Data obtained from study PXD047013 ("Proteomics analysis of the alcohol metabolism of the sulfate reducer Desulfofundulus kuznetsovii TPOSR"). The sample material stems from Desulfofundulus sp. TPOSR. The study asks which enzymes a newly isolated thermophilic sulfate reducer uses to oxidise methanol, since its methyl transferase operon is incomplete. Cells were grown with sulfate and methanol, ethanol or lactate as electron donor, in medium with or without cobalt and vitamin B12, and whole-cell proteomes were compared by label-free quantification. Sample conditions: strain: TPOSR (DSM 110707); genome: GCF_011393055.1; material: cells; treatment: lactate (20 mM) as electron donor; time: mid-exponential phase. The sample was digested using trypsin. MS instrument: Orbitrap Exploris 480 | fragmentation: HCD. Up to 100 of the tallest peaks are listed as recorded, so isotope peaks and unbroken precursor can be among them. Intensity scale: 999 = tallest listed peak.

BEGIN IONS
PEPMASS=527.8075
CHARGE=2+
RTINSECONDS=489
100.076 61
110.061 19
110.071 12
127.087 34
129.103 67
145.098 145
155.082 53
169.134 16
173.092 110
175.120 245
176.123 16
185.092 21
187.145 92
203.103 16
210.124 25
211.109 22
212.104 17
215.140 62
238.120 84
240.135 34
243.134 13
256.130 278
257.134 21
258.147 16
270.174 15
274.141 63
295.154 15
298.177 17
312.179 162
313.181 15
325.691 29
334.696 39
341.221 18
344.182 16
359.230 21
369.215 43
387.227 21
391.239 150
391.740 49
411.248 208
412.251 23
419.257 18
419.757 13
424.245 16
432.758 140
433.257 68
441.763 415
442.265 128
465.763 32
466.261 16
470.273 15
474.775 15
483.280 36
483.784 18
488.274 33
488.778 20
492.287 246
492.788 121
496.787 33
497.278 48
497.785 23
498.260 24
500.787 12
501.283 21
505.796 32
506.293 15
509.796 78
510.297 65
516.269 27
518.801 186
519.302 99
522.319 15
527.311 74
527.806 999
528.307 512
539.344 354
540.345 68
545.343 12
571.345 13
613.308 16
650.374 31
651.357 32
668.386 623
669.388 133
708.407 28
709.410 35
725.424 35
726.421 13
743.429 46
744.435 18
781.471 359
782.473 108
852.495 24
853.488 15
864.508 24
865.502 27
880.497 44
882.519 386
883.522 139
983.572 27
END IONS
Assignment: ATTLEKVHR
Posterior probability: 99%
Mods: none
Formula: C45H79N15O14
Mass error: +7.0 ppm
Intensity explained: 88%
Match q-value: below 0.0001
Measured neutral mass: 1053.600 Da
Explained peaks: {"175.120": "y1", "312.179": "y2", "411.248": "y3", "539.344": "y4", "270.174": "y4++", "668.386": "y5", "334.696": "y5++", "781.471": "y6", "391.239": "y6++", "882.519": "y7", "441.763": "y7++", "983.572": "y8", "492.287": "y8++", "173.092": "b2", "274.141": "b3", "387.227": "b4", "516.269": "b5", "743.429": "b7", "880.497": "b8", "295.154": "y2-NH3", "522.319": "y4-NH3", "650.374": "y5-H2O", "651.357": "y5-NH3", "325.691": "y5-H2O++", "864.508": "y7-H2O", "432.758": "y7-H2O++", "483.280": "y8-H2O++", "155.082": "b2-H2O", "256.130": "b3-H2O", "369.215": "b4-H2O", "498.260": "b5-H2O", "725.424": "b7-H2O", "145.098": "a2", "359.230": "a4", "488.274": "a5", "852.495": "a8", "518.801": "precursor-H2O++", "527.806": "precursor++", "185.092": "internal TT-H2O", "187.145": "internal TL-CO", "203.103": "internal TT", "215.140": "internal TL", "240.135": "internal EK-H2O", "243.134": "internal LE", "258.147": "internal EK", "344.182": "internal TLE", "110.071": "imm. H", "176.123": "y1 iso1", "257.134": "b3-H2O iso1", "313.181": "y2 iso1", "391.740": "y6++ iso1", "412.251": "y3 iso1", "433.257": "y7-H2O++ iso1", "442.265": "y7++ iso1", "483.784": "y8-H2O++ iso1", "492.788": "y8++ iso1", "519.302": "precursor-H2O++ iso1", "528.307": "precursor++ iso1", "540.345": "y4 iso1", "669.388": "y5 iso1", "726.421": "b7-H2O iso1", "744.435": "b7 iso1", "782.473": "y6 iso1", "883.522": "y7 iso1"}